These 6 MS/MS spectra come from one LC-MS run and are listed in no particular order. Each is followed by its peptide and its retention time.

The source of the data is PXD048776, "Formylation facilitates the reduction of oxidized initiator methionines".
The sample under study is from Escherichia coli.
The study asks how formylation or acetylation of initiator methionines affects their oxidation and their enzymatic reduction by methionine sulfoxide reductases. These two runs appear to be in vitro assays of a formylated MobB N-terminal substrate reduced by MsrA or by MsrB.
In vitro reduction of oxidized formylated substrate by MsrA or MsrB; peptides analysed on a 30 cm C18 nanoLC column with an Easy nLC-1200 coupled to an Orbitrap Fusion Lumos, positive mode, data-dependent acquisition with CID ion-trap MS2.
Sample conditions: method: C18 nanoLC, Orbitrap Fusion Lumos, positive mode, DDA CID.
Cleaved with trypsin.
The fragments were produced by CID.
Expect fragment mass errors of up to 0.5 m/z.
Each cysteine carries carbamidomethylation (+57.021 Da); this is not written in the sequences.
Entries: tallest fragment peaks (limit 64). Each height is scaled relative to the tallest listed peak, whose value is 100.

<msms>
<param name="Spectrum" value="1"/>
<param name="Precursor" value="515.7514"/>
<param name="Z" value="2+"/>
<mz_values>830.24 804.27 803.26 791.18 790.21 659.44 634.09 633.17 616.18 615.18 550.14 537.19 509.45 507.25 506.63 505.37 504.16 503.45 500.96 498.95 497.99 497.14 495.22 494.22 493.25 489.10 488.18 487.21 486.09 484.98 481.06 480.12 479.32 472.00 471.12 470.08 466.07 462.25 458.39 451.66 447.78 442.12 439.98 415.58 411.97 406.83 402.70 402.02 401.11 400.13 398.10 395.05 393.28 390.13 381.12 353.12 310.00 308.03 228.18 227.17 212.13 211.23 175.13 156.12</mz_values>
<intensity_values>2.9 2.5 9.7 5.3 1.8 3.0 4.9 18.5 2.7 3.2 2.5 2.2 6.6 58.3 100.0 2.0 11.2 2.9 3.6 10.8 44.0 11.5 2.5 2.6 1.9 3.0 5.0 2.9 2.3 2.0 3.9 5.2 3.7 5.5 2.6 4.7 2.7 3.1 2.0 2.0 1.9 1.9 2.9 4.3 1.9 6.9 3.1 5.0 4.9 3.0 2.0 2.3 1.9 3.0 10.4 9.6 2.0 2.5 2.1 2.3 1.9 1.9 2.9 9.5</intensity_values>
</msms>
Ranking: {"QVGLENYAH": "secure"}
Explained peaks: 156.12 is y1, 227.17 is y2, 381.12 is b4-NH3, 390.13 is y3, 398.10 is b4, 487.21 is y4-NH3, 504.16 is y4, 506.63 is p-H2O^2, 615.18 is y5-H2O, 633.17 is y5, 634.09 is y5 isotope, 803.26 is y7
Elution time: 41.2 minutes

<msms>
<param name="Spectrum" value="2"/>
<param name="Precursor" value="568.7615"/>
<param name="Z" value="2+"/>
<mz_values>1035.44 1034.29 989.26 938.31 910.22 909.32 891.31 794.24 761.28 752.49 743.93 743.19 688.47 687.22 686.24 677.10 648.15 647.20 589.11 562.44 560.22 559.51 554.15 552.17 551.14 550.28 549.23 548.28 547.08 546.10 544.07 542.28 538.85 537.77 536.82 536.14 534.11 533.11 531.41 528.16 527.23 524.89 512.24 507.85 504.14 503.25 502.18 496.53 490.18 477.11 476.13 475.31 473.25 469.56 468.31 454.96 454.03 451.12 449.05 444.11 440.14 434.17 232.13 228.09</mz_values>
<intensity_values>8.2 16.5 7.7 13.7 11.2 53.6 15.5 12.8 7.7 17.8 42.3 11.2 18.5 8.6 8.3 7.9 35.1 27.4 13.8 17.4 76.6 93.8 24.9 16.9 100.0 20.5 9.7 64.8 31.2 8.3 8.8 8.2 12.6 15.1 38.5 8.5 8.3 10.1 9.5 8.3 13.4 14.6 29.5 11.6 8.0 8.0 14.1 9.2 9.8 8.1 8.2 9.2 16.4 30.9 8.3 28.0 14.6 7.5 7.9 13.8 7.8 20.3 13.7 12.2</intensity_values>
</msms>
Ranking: {"LNDM[Oxidation]VNW[Oxidation]GR": "probable"}
Explained peaks: 228.09 is b2, 232.13 is y2, 434.17 is y3, 490.18 is b4, 512.24 is y8^2, 548.28 is y4, 549.23 is y4 isotope, 559.51 is p-H2O^2, 589.11 is b5, 647.20 is y5, 686.24 is b6-NH3, 794.24 is y6, 891.31 is y7-H2O, 909.32 is y7, 910.22 is y7 isotope
Elution time: 38.1 minutes

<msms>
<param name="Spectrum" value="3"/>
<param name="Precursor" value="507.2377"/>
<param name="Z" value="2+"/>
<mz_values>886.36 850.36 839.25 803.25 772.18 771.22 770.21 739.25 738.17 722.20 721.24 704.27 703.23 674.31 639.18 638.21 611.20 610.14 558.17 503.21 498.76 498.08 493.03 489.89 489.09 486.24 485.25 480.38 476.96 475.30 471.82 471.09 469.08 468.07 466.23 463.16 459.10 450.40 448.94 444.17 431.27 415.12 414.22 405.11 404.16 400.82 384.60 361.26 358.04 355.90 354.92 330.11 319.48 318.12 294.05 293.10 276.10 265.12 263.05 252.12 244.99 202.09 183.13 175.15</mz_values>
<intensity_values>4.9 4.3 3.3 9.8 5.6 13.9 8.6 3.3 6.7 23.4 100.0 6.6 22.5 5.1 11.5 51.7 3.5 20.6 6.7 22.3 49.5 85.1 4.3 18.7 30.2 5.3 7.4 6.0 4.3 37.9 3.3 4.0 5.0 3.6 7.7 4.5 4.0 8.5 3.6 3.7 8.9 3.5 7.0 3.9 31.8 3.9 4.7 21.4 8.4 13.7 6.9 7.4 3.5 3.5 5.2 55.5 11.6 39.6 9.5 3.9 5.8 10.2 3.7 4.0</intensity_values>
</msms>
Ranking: {"YEW[Dioxidation]VQTR": "probable"}
Explained peaks: 175.15 is y1, 252.12 is y4^2, 265.12 is a2, 276.10 is y2, 293.10 is b2, 361.26 is y5^2, 404.16 is y3, 405.11 is y3 isotope, 485.25 is y4-H2O, 493.03 is b3-H2O, 498.08 is p-H2O^2, 503.21 is y4, 610.14 is b4, 611.20 is b4 isotope, 703.23 is y5-H2O, 721.24 is y5, 722.20 is y5 isotope, 738.17 is b5, 739.25 is b5 isotope, 839.25 is b6, 850.36 is y6
Elution time: 28.9 minutes

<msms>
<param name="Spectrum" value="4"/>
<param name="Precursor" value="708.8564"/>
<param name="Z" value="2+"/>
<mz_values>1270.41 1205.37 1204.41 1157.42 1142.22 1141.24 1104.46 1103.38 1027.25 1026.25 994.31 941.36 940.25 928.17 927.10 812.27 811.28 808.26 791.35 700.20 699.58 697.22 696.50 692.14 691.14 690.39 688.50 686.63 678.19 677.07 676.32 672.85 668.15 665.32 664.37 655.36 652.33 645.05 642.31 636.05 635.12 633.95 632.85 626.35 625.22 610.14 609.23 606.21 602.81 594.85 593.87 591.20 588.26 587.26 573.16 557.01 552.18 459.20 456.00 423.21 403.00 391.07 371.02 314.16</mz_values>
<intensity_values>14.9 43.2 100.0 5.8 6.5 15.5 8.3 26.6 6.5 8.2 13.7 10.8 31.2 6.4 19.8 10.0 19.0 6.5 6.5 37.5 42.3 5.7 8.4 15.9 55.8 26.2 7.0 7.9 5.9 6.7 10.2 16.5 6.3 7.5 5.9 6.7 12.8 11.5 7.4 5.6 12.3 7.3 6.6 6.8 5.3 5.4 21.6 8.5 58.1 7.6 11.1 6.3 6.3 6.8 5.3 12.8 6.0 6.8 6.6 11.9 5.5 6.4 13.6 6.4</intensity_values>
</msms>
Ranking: {"IVTYEW[Oxidation]GEYLK": "probable"}
Explained peaks: 314.16 is b3, 423.21 is y3, 459.20 is b4-H2O, 552.18 is y4, 591.20 is y5-H2O, 593.87 is y9-H2O^2, 602.81 is y9^2, 606.21 is b5, 609.23 is y5, 610.14 is y5 isotope, 652.33 is y10^2, 699.58 is p-H2O^2, 808.26 is b6, 811.28 is y6, 812.27 is y6 isotope, 940.25 is y7, 941.36 is y7 isotope, 994.31 is b8, 1103.38 is y8, 1104.46 is y8 isotope, 1157.42 is b9, 1204.41 is y9, 1205.37 is y9 isotope, 1270.41 is b10
Elution time: 72.1 minutes

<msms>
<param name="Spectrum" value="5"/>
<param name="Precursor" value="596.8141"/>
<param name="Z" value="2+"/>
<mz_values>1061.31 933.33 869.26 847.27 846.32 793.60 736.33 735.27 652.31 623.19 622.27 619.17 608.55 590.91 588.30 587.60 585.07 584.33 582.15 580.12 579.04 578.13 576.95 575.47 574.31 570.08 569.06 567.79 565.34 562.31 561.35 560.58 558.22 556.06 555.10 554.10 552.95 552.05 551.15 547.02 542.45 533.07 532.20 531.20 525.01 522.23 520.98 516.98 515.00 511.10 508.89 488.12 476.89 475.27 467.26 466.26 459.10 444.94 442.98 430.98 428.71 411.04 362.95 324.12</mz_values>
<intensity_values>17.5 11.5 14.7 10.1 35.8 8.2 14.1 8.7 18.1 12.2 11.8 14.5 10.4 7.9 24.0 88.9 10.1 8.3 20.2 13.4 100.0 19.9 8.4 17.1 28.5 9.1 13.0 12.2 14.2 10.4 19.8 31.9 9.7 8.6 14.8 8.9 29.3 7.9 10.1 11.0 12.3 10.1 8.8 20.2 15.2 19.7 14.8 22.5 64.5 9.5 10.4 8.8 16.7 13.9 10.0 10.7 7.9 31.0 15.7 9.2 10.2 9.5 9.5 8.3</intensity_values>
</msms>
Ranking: {"LPISYSGGASQL": "secure"}
Explained peaks: 324.12 is b3, 411.04 is b4, 475.27 is y5, 532.20 is y6, 574.31 is b5, 587.60 is p-H2O^2, 619.17 is y7, 846.32 is b9, 847.27 is b9 isotope, 869.26 is y9, 933.33 is b10
Elution time: 69.8 minutes

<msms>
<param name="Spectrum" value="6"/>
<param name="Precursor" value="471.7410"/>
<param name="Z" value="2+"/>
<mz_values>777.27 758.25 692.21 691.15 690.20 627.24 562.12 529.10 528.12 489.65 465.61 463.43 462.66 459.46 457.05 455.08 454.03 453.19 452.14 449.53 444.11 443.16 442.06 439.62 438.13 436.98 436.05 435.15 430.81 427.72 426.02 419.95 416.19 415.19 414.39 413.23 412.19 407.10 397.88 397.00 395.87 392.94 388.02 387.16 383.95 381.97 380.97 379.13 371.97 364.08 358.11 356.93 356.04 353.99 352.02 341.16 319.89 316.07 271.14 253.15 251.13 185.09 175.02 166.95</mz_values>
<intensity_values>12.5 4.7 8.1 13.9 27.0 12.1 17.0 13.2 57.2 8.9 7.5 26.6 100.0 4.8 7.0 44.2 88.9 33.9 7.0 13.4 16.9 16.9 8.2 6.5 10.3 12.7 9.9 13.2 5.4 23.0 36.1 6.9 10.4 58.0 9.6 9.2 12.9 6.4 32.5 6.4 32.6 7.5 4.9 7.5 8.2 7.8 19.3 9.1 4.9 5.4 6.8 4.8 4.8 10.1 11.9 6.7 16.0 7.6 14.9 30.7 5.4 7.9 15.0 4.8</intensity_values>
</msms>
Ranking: {"IAMVFQSF": "secure"}
Explained peaks: 166.95 is b2-H2O, 185.09 is b2, 253.15 is y2, 316.07 is b3, 364.08 is y3-NH3, 380.97 is y3, 387.16 is a4, 415.19 is b4, 416.19 is b4 isotope, 462.66 is p-H2O^2, 528.12 is y4, 529.10 is y4 isotope, 562.12 is b5, 627.24 is y5, 690.20 is b6, 691.15 is b6 isotope, 758.25 is y6, 777.27 is b7
Elution time: 98.7 minutes